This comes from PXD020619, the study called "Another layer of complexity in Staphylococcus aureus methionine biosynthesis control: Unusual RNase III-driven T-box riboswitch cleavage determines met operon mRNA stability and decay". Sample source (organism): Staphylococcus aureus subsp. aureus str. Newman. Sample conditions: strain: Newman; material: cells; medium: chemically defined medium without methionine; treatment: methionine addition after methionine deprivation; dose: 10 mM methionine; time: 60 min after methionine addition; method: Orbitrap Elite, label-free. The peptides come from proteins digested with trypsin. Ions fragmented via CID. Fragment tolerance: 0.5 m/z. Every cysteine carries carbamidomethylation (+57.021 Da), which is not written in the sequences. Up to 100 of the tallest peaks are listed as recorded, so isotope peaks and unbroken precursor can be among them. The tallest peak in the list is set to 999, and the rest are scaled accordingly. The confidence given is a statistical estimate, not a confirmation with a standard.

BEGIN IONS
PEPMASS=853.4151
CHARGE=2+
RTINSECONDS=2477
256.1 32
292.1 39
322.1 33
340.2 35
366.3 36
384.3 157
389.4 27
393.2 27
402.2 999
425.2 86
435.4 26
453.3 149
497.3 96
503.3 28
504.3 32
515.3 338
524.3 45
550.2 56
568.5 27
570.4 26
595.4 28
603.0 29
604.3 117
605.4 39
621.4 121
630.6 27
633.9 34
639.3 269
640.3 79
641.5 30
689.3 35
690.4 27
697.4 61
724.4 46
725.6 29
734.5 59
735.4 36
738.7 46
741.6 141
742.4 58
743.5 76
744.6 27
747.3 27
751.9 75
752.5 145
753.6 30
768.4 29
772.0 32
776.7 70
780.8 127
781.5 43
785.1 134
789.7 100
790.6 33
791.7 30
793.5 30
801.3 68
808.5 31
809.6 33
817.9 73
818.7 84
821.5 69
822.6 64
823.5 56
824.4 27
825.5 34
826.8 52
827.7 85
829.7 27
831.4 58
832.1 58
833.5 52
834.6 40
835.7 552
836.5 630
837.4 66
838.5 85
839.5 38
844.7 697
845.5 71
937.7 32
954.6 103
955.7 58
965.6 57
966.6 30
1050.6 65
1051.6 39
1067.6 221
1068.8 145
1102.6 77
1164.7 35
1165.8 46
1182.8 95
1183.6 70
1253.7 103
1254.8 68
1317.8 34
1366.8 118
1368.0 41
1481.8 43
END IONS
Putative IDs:
1. HSDIADLVNHTNGQGK	99%
Modified residues: none
Chemical formula: C70H112N24O26
Theoretical neutral mass: 1704.8180 Da
Mass error: -1.4 ppm
Share of listed intensity explained: 44%
Bond coverage: 12 of 15
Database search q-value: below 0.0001
Protein: Probable cytosol aminopeptidase (ampA, A0A0H3K700)
Position in protein: 422-437
Taxon: Staphylococcus aureus
Neutral mass: 1704.816 Da
Annotation:
* 322.1 = b3-H2O
* 340.2 = b3
* 389.4 = y4
* 425.2 = a4
* 435.4 = b4-H2O
* 453.3 = b4
* 503.3 = y5
* 524.3 = b5
* 604.3 = y6
* 605.4 = y6 iso1
* 621.4 = b6-H2O
* 639.3 = b6
* 640.3 = b6 iso1
* 734.5 = b7-H2O
* 735.4 = b7-H2O iso1
* 741.6 = y7 or y14++
* 752.5 = b7
* 753.6 = b7 iso1
* 780.8 = b15++
* 785.1 = y15++
* 833.5 = b8-H2O
* 838.5 = y8-NH3
* 839.5 = y8-NH3 iso1
* 844.7 = p-H2O++
* 954.6 = y9
* 955.7 = y9 iso1
* 965.6 = b9
* 966.6 = b9 iso1
* 1050.6 = y10-NH3
* 1051.6 = y10-NH3 iso1
* 1067.6 = y10
* 1068.8 = y10 iso1
* 1102.6 = b10
* 1164.7 = y11-H2O
* 1182.8 = y11
* 1183.6 = y11 iso1
* 1253.7 = y12
* 1254.8 = y12 iso1
* 1317.8 = b12
* 1366.8 = y13
* 1368.0 = y13 iso1
* 1481.8 = y14